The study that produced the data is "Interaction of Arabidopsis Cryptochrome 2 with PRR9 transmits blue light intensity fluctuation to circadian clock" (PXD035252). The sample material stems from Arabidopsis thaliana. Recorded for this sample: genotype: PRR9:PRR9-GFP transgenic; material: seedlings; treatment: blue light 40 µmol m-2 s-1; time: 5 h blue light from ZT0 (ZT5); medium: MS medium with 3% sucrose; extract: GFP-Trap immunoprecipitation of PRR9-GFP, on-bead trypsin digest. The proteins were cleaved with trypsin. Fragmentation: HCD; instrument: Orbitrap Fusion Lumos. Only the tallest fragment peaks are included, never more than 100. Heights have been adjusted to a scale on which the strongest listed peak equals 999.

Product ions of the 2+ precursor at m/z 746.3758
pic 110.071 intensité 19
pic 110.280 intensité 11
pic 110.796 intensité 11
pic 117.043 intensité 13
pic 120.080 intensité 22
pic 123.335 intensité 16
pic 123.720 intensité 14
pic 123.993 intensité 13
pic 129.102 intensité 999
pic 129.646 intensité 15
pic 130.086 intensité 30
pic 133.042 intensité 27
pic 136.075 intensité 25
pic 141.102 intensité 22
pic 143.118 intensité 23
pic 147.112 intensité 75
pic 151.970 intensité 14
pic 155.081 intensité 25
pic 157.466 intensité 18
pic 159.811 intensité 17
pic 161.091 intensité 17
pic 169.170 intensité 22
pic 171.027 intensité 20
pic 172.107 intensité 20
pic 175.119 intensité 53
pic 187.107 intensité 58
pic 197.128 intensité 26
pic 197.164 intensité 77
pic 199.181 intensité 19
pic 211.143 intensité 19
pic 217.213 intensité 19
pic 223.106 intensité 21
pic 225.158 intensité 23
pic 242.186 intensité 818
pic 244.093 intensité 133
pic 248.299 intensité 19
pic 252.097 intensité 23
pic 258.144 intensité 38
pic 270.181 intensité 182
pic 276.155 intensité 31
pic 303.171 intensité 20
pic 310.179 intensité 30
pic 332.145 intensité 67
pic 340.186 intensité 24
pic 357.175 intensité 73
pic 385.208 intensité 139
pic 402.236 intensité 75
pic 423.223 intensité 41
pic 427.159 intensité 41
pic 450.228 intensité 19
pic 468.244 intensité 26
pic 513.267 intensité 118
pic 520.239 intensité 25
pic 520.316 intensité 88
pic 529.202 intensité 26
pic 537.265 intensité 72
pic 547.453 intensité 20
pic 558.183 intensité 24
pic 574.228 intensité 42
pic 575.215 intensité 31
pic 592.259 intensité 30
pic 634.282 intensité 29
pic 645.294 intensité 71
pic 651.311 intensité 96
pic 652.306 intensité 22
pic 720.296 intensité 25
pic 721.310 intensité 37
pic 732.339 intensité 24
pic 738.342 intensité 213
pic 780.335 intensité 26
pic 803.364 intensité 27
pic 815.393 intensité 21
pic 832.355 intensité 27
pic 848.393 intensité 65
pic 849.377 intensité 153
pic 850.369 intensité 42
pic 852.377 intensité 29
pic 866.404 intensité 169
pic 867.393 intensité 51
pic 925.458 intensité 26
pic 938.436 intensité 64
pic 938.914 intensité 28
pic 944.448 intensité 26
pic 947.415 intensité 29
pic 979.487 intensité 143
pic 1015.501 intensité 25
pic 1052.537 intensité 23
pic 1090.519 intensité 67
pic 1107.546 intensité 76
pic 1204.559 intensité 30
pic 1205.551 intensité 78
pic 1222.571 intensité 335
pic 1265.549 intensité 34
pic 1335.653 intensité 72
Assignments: 120.080: imm F; 129.102: a1; 130.086: y1-NH3; 147.112: y1; 242.186: a2; 244.093: internal-DQ; 258.144: y2-H2O; 270.181: b2; 276.155: y2; 357.175: internal-IDQ; 385.208: b3; 423.223: y3; 513.267: b4; 520.239: y4-NH3; 537.265: y4; 634.282: y5-NH3; 651.311: y5; 721.310: y6-NH3; 738.342: y6; 848.393: y7-H2O; 849.377: y7-NH3; 866.404: y7; 979.487: y8; 1090.519: y9-NH3; 1107.546: y9; 1204.559: y10-H2O; 1205.551: y10-NH3; 1222.571: y10; 1335.653: y11
Call: (+57.02)-VIDQIQSNNFEK
Match confidence: high
Error: +0.4 ppm; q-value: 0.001; Neutral mass: 1490.737 Da